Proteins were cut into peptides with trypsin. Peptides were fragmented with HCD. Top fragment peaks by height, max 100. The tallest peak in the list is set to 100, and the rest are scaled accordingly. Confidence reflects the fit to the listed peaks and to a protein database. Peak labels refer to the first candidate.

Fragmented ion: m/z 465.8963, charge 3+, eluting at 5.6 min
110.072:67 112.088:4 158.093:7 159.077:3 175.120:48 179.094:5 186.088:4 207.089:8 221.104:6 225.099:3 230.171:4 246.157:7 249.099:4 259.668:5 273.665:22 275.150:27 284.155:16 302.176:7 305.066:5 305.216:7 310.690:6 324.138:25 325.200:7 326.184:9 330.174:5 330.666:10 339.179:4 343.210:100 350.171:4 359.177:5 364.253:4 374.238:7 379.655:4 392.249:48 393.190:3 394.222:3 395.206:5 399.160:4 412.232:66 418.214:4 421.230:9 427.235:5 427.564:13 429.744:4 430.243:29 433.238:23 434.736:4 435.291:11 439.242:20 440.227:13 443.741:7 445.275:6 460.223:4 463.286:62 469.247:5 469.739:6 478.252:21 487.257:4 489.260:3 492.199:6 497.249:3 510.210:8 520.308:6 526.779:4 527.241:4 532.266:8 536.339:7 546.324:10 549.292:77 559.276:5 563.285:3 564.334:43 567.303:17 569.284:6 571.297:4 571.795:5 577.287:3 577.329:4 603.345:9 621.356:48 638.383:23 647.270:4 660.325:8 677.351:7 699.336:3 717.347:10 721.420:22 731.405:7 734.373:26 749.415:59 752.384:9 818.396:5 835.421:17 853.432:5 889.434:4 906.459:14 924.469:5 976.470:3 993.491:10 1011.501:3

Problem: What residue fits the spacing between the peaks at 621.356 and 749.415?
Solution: Gap: 128.059 | Match: glutamine (Q) | Residue mass: 128.059

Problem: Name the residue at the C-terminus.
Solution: R, that is, arginine.

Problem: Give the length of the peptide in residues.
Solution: Length: 10 residues.

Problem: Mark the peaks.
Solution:
Imm-H: 110.072
Imm-R-NH3: 112.088
y1-NH3: 158.093
internal TG: 159.077
y1: 175.120
internal GQ: 186.088
y2: 246.157
y5-H3PO4^2+: 275.150
internal HS(+79.97): 305.066
tag ion: 305.216
y5^2+: 324.138
y3-H2O: 325.200
y3-NH3: 326.184
y6-H3PO4^2+: 339.179
y3: 343.210
a1: 364.253
y6-NH3^2+: 379.655
b1: 392.249
y4-H3PO4: 412.232
y8-H3PO4^2+: 418.214
p-H3PO4^3+: 433.238
b6-H2O^2+: 434.736
a2: 435.291
b6^2+: 443.741
b2-H2O: 445.275
p-NH3^3+: 460.223
b2: 463.286
b7-H3PO4^2+: 478.252
y4-H2O: 492.199
y4: 510.210
b8-H3PO4^2+: 526.779
b7^2+: 527.241
a3: 536.339
b3-H2O: 546.324
y5-H3PO4: 549.292
b3: 564.334
b4-H2O: 603.345
b4: 621.356
y5: 647.270
y6-H3PO4: 677.351
a5: 721.420
b5-H2O: 731.405
y7-H3PO4: 734.373
b5: 749.415
y8-H3PO4: 835.421
y9-H3PO4: 906.459

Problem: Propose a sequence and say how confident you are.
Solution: (+304.21)-SATGQHS(+79.97)PAR [0.99]

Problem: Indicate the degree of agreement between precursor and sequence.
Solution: Calculated m/z: 465.8949; error: +3.0 ppm.

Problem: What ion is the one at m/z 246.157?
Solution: It is y2 at m/z 246.157: the last 2 residues (AR), charge 1+.

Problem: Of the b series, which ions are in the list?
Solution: b1, b2, b3, b4, b5, b6 and b7.